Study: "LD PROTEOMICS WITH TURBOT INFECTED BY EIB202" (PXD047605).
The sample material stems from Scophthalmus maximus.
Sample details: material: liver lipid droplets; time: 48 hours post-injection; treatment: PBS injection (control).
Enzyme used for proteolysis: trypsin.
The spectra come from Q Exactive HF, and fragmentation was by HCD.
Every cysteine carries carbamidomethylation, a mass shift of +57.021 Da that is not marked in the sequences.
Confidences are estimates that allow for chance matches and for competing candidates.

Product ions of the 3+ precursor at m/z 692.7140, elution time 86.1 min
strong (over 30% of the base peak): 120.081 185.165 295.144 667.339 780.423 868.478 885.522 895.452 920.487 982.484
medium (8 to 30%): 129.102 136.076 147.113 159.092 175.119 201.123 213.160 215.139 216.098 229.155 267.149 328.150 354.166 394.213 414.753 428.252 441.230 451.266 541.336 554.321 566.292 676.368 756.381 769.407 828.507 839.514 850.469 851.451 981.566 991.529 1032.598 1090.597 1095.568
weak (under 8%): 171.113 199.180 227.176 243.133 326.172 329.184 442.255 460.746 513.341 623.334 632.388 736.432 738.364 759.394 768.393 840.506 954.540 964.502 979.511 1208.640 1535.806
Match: LVSQIPTEILSDITDYIR
Probability correct: 0.99
Not ruled out: -
Mods: none
Theoretical neutral mass: 2075.1150 Da
Precursor mass error: +2.5 ppm
Precursor neutral mass: 2075.120 Da
Residues whose order the peaks leave open: L1-V2, S3-Q4, P6-E8, Y16-I17
Peak identities:
175.119	y1
451.266	y3
566.292	y4
667.339	y5
780.423	y6
895.452	y7
982.484	y8
1095.568	y9
1208.640	y10
1535.806	y13
768.393	y13++
213.160	b2
428.252	b4
541.336	b5
868.478	b8
981.566	b9
759.394	y13-H2O++
850.469	b8-H2O
851.451	b8-NH3
185.165	a2
513.341	a5
199.180	IL-CO internal
201.123	LS internal
215.139	IT internal
216.098	SQ internal
227.176	IL internal
243.133	EI internal
328.150	PTE internal
329.184	SQI internal
554.321	PTEIL internal
136.076	Y immonium